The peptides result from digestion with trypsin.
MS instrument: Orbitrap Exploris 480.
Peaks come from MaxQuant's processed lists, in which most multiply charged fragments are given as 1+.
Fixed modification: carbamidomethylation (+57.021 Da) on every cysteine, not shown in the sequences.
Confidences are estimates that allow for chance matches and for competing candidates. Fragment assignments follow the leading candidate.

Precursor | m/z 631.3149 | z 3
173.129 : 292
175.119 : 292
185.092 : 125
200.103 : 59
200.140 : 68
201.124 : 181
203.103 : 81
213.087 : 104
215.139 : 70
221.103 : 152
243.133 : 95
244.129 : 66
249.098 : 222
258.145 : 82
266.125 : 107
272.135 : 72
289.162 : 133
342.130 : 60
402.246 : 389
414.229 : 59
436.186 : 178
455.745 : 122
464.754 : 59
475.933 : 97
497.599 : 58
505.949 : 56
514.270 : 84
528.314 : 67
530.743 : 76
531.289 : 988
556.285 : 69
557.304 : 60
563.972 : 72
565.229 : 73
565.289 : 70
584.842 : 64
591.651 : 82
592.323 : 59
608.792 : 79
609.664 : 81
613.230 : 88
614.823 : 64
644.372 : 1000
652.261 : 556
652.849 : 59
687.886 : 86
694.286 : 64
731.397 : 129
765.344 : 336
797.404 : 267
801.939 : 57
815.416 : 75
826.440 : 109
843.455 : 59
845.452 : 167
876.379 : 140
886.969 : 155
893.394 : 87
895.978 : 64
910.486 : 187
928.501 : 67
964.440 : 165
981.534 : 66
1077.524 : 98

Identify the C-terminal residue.
It is lysine (K).

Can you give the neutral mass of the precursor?
Result 1890.923 Da; calc: (m/z − 1.00728) × 3.

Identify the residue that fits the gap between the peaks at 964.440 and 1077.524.
Gap 113.084: leucine or isoleucine (L/I), residue mass 113.084.

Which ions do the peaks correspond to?
436.186 y3+
565.229 y4+
652.261 y5+
765.344 y6+
964.440 y8+
1077.524 y9+
652.849 y11++
815.416 b7+
928.501 b8+
464.754 b8++
258.145 y2-H2O+
876.379 y7-NH3+
213.087 b2-H2O+
342.130 b3-H2O+
797.404 b7-H2O+
910.486 b8-H2O+
455.745 b8-H2O++
981.534 b9-H2O+
203.103 a2+

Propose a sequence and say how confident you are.
ETELN[Deamidated]KVIAQLSECEK
Conf.: very likely

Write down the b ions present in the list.
b7 and b8.

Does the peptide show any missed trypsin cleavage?
The sequence shows 1: after K6.